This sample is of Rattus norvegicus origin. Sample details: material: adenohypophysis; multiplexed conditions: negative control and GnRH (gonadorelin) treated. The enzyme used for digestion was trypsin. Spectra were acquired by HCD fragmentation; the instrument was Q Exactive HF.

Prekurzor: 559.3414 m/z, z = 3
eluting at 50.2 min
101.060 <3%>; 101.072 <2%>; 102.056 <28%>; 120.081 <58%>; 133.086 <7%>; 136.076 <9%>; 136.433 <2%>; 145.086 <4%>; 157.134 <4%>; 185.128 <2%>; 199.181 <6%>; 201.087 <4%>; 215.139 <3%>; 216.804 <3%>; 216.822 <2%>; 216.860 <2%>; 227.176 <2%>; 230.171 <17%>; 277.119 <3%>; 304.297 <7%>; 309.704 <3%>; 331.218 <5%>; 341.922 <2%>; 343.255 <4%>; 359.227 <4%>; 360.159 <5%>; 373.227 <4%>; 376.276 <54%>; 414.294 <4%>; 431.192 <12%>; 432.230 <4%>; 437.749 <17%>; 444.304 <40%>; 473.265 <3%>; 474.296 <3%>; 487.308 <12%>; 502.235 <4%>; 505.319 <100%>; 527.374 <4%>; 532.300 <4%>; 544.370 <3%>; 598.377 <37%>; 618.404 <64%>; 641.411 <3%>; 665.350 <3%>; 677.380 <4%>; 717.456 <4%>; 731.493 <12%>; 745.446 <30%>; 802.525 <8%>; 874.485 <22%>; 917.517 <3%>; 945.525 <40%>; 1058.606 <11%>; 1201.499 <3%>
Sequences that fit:
#1 (tmt)-TIPGFEALIEK(tmt) 0.99
Elemental formula: C73[13C]8H132N14[15N]2O21 | Precursor error: +3.7 ppm | Share of listed intensity explained: 81% | Observed mass: 1675.002 Da | Residues the ladder does not order: P3-G4
Fragment annotation: 102.056 is immonium E; 120.081 is immonium F; 157.134 is int(AL-CO); 185.128 is int(AL); 199.181 is int(LI-CO); 201.087 is int(EA); 227.176 is int(LI); 230.171 is whole tag; 277.119 is int(FE); 309.704 is y(3)^2; 331.218 is b(1); 376.276 is y(1); 431.192 is int(PGFE); 444.304 is b(2); 487.308 is y(2)-H2O; 505.319 is y(2); 598.377 is b(4); 618.404 is y(3); 731.493 is y(4); 745.446 is b(5); 802.525 is y(5); 874.485 is b(6); 945.525 is b(7); 1058.606 is b(8)